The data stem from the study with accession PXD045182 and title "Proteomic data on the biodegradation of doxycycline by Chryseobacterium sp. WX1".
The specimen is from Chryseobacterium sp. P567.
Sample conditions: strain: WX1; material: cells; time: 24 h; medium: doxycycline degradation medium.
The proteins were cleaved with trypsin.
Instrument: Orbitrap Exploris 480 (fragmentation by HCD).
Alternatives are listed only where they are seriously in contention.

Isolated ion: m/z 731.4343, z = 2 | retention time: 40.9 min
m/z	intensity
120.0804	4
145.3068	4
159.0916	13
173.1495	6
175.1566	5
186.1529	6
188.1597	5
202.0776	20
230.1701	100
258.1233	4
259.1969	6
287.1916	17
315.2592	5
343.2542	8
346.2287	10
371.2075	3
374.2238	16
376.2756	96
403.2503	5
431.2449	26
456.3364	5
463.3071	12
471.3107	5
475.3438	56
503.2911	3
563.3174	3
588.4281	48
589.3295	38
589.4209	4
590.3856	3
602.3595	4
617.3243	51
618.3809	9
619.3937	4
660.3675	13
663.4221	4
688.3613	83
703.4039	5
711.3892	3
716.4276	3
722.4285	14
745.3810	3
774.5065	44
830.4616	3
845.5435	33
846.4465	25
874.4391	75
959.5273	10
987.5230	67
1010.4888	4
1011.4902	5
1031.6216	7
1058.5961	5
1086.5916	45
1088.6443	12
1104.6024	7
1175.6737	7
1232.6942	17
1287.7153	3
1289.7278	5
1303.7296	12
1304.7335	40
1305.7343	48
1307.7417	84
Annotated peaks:
- 376.2756: y1 +K[TMT6plex]
- 475.3438: y2 +V
- 588.4281: y3 +L
- 774.5065: y4 +W
- 845.5435: y5 +A
- 1031.6216: y6 +W
- 1088.6443: y7 +G
- 1175.6737: y8 +S
- 287.1916: b1 +[TMT6plex]-G
- 374.2238: b2 +S
- 431.2449: b3 +G
- 617.3243: b4 +W
- 688.3613: b5 +A
- 874.4391: b6 +W
- 987.5230: b7 +L
- 1086.5916: b8 +V
- 259.1969: a1
- 346.2287: a2
- 403.2503: a3
- 589.3295: a4
- 660.3675: a5
- 846.4465: a6
- 959.5273: a7
- 1058.5961: a8
- 722.4285: parent-H2O++
- 258.1233: int(WA)
- 371.2075: int(AWL)
- 159.0916: W immonium
- 230.1701: tag ion
Assignment: [TMT6plex]-GSGWAWLVK[TMT6plex]
Assignment confidence: 0.99
PTMs: a TMT 6/10/11-plex tag on the N-terminus and a TMT 6/10/11-plex tag on K9; Calculated monoisotopic mass: 1460.8546 Da; Error: -0.4 ppm; Termini: one end was not made by the enzyme; Stretches of unproven order: none